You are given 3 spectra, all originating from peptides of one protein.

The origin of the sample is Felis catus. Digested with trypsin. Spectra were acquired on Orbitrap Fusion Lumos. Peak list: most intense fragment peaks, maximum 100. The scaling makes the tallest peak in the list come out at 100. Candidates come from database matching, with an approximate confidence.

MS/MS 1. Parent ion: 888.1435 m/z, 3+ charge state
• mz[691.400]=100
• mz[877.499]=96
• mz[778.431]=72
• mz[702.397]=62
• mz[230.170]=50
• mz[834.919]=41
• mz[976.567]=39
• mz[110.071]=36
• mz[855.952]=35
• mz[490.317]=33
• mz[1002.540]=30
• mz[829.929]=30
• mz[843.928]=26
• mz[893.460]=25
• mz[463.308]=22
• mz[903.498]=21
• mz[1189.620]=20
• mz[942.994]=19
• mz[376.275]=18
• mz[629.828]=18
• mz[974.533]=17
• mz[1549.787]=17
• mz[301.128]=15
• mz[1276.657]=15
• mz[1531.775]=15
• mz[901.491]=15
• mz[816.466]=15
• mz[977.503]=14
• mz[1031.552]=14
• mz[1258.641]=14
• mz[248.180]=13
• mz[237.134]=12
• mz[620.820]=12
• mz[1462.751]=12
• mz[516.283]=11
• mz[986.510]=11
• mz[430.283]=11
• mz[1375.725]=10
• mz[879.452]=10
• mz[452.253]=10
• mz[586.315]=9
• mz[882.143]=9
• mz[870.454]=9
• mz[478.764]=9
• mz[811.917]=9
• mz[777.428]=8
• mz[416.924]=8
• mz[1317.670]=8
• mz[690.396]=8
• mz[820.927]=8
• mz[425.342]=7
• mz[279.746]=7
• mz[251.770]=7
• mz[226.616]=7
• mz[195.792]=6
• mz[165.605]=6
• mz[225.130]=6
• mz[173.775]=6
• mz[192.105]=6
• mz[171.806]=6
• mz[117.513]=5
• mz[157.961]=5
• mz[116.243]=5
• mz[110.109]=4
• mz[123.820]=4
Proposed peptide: [TMT6plex]-VTISGESAGGTSVSSHVVSPMSK[TMT6plex]
ID confidence: near certain
Ions assigned: imm. H (110.07) | tag ion (230.17) | int. HV (237.13) | y1 (376.28) | b2 (430.28) | y2 (463.31) | y4 (691.40) | y5 (778.43) | b6 (816.47) | b16-H2O++ (834.92) | b16++ (843.93) | y6 (877.50) | precursor-H2O+++ (882.14) | b17++ (893.46) | b7 (903.50) | b18++ (942.99) | b8 (974.53) | y7 (976.57) | b19-H2O++ (977.50) | b19++ (986.51) | b9 (1031.55) | b11 (1189.62) | b12-H2O (1258.64) | b12 (1276.66) | b13 (1375.73) | b14 (1462.75) | b15-H2O (1531.78) | b15 (1549.79)

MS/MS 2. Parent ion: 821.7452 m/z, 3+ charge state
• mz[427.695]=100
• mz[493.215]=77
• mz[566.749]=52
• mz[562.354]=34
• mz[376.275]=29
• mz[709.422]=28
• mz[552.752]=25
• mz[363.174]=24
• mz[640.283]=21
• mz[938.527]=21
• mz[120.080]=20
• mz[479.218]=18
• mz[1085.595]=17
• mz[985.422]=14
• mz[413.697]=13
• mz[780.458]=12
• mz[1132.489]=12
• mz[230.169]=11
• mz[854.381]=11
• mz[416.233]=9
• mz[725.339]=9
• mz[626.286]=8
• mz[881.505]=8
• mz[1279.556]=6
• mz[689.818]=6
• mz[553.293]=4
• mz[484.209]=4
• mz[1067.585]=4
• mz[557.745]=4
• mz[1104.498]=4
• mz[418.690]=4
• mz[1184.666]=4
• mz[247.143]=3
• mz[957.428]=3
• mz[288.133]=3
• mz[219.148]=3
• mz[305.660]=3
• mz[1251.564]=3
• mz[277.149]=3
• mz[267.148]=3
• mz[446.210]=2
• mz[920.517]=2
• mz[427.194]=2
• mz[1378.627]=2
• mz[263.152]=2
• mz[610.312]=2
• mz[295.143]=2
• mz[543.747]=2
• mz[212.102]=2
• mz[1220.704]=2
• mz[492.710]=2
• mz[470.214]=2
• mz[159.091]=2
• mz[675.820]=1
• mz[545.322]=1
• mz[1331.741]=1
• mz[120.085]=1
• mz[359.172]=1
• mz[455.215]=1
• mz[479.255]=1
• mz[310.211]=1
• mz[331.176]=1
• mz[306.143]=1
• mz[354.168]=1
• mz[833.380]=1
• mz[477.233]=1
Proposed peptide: [TMT6plex]-ADHGDEMFFVFGTAFWK[TMT6plex]
ID confidence: near certain
Ions assigned: imm. F (120.08) | imm. W (159.09) | int. FV-CO (219.15) | tag ion (230.17) | int. FV (247.14) | int. FF-CO (267.15) | b3++ (277.15) | int. FGT-H2O (288.13) | int. FF (295.14) | b4++ (305.66) | int. FGT (306.14) | b5-H2O++ (354.17) | b5++ (363.17) | y1 (376.28) | b2 (416.23) | b6-H2O++ (418.69) | b6++ (427.70) | b7-H2O++ (484.21) | b7++ (493.22) | y2-NH3 (545.32) | b3 (553.29) | b8-H2O++ (557.75) | y2 (562.35) | b8++ (566.75) | b4 (610.31) | b9++ (640.28) | b10++ (689.82) | y3 (709.42) | b5 (725.34) | y4 (780.46) | b13-H2O++ (833.38) | b6 (854.38) | y5 (881.51) | y6-H2O (920.52) | y6 (938.53) | a7 (957.43) | b7 (985.42) | y7-H2O (1067.59) | y7 (1085.60) | a8 (1104.50) | b8 (1132.49) | y8 (1184.67) | a9 (1251.56) | b9 (1279.56) | y9 (1331.74) | b10 (1378.63)

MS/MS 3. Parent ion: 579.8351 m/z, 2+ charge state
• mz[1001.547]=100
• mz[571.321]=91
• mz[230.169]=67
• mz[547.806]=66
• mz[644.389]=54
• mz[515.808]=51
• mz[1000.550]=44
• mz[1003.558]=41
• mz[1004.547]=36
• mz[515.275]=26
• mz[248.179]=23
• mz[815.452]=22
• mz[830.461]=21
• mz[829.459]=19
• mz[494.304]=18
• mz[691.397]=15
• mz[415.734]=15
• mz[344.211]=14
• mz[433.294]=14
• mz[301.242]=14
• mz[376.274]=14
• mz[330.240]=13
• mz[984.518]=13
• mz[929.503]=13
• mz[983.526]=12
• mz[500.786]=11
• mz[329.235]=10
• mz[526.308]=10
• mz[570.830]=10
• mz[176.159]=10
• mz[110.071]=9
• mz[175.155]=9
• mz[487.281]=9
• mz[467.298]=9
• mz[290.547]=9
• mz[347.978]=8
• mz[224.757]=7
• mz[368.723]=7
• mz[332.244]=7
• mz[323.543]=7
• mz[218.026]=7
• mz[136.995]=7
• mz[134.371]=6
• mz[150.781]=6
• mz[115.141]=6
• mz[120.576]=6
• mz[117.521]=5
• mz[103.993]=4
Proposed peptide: [TMT6plex]-NGNPNGK[TMT6plex]
ID confidence: very likely
Ions assigned: tag ion (230.17) | b1 (344.21) | y1 (376.27) | y2 (433.29) | a3 (487.28) | b3 (515.28) | precursor-H2O++ (570.83) | precursor-NH3++ (571.32) | y4 (644.39) | y6 (815.45)

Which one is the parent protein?
Carboxylic ester hydrolase (CES2, A0ABI7W7D5).

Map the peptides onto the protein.
VTISGESAGGTSVSSHVVSPMSK (241-263), ADHGDEMFFVFGTAFWK (472-488), NGNPNGK (514-520).

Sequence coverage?
Coverage by residue: 47 of 611 (8%).